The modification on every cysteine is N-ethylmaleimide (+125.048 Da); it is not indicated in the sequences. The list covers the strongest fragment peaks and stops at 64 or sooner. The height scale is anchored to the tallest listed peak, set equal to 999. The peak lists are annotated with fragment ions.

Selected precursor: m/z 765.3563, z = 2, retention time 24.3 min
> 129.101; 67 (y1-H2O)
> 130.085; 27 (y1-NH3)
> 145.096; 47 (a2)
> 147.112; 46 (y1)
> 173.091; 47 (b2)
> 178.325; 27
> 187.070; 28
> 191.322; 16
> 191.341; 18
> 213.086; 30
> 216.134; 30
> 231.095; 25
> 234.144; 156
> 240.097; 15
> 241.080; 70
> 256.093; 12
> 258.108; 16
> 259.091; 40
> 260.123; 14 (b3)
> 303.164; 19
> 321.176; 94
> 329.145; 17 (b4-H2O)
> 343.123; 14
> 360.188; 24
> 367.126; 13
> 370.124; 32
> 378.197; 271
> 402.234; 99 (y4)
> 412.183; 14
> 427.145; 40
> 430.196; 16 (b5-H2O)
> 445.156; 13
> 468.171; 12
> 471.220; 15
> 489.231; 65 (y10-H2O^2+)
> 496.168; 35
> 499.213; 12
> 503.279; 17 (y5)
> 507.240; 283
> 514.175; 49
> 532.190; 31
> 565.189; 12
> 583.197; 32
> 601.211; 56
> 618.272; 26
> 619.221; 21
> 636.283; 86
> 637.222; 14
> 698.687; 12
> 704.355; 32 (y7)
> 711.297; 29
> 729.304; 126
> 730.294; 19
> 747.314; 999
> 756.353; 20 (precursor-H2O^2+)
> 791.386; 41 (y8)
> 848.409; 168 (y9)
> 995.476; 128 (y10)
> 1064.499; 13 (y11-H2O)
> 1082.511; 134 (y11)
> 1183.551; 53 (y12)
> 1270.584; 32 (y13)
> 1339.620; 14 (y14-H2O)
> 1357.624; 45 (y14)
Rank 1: TASSTSFGSSNTPSAK (prob. 98%)
Formula: C62H100N18O27
Calculated monoisotopic mass: 1528.7005 Da
Share of listed intensity explained: 28%
Bond coverage: 11 of 15
Observed mass: 1528.698 Da
Order not shown by the fragments: T1-A2, S10-N11, P13-A15

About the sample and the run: Species in the dataset: Yarrowia lipolytica and Rhodotorula toruloides. Recorded for this sample: strain: IFO0880; material: cells; method: label-free data-dependent acquisition, Orbitrap Fusion Lumos. enzyme=trypsin. How were the ions fragmented? By HCD.